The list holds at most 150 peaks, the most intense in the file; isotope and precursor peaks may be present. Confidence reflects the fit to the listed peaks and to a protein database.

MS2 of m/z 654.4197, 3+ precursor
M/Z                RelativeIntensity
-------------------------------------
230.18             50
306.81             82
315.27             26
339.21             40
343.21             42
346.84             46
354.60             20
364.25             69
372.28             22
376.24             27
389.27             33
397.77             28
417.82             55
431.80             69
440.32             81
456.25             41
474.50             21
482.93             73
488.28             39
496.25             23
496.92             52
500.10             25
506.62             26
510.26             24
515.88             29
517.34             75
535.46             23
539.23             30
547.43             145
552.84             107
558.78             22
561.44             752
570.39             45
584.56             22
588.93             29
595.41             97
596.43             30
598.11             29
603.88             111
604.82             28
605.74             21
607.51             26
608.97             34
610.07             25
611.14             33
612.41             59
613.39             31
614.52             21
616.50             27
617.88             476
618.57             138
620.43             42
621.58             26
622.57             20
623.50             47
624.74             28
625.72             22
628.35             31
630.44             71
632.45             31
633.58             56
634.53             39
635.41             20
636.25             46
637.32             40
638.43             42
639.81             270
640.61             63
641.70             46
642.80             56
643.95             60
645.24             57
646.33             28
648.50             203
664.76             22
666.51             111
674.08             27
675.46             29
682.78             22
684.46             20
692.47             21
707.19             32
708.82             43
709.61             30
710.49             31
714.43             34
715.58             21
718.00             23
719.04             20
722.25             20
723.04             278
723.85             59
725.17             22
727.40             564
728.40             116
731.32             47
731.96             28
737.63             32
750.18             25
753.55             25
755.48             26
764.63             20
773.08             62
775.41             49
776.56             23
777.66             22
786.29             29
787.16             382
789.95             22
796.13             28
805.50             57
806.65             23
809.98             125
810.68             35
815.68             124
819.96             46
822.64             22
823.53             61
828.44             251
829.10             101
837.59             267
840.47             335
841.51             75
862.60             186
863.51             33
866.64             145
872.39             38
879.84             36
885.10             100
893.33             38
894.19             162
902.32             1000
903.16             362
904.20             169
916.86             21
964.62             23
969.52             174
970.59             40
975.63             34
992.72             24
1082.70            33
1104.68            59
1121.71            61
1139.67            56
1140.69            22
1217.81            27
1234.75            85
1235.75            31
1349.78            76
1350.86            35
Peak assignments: 306.81 b3 2+, 343.21 b1, 389.27 y3, 440.32 b6 2+, 456.25 b2, 517.34 y4, 552.84 b8-NH3 2+ or b8-H2O 2+, 561.44 b8 2+, 595.41 b3-NH3, 596.43 b3-NH3 isotope, 617.88 b9 2+, 630.44 y5, 648.50 precursor-H2O 3+, 666.51 b10 2+ or y12-H2O 2+, 723.04 b11 2+, 727.40 y6, 728.40 y6 isotope, 787.16 b12 2+, 809.98 y14 2+, 828.44 b13-H2O 2+, 837.59 b13 2+, 840.47 y7, 841.51 y7 isotope, 862.60 b6-NH3, 863.51 b6-NH3 isotope, 885.10 b14-H2O 2+, 894.19 b14 2+, 969.52 y8, 970.59 y8 isotope, 992.72 b7, 1082.70 y9, 1139.67 y10, 1140.69 y10 isotope, 1234.75 b9, 1235.75 b9 isotope, 1349.78 y12, 1350.86 y12 isotope
Sequence: (tmt)-ILRPLGIELPLQTLR
Reliability: 99%
Other contenders: -
PTMs: a TMT 6/10/11-plex tag on the N-terminus; Chemical formula: C88[13C]4H162N23[15N]O22; Calculated monoisotopic mass: 1960.2400 Da; Precursor mass error: -1.4 ppm; Backbone bonds with an ion: 13 of 14; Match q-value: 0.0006; From protein: Pipecolic acid and sarcosine oxidase (Pipox, F7EUG0)

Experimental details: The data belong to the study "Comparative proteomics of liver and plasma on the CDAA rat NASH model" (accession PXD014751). The sample derives from Rattus norvegicus. Sample details: strain: Han Wistar (RjHan:WI); time: 12 weeks on diet; diet: CDAA and CSAA animals mixed in one TMT plex. Peptides were generated by digestion with trypsin. Acquisition details: instrument Orbitrap Fusion Lumos, fragmentation CID. Fragment tolerance: 0.5 m/z.